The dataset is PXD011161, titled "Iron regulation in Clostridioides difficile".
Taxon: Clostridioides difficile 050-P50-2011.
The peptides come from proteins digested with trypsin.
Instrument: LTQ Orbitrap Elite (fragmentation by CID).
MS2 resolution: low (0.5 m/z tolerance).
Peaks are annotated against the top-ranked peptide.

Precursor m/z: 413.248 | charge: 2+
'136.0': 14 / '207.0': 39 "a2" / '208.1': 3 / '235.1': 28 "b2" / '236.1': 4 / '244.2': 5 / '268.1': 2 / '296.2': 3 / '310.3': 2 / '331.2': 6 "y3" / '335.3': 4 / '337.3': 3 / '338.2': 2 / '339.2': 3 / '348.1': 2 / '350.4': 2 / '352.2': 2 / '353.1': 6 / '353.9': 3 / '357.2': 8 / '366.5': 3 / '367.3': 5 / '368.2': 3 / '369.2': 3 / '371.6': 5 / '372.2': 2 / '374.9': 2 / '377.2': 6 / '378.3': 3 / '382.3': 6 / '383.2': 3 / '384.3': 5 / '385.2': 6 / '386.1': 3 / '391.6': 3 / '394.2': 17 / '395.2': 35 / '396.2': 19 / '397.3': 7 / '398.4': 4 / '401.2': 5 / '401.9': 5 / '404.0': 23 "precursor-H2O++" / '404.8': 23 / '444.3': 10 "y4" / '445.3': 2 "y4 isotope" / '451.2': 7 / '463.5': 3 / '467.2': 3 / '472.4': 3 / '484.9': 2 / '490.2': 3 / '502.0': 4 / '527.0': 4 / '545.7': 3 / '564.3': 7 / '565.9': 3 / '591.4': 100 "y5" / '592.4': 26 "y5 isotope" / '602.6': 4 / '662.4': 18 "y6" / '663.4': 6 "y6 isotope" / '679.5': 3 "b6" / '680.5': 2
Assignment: YAFIALK
ID confidence: high
Next best: -
Modified residues: none | Backbone bonds with an ion: 5 of 6 | Measured neutral mass: 824.481 Da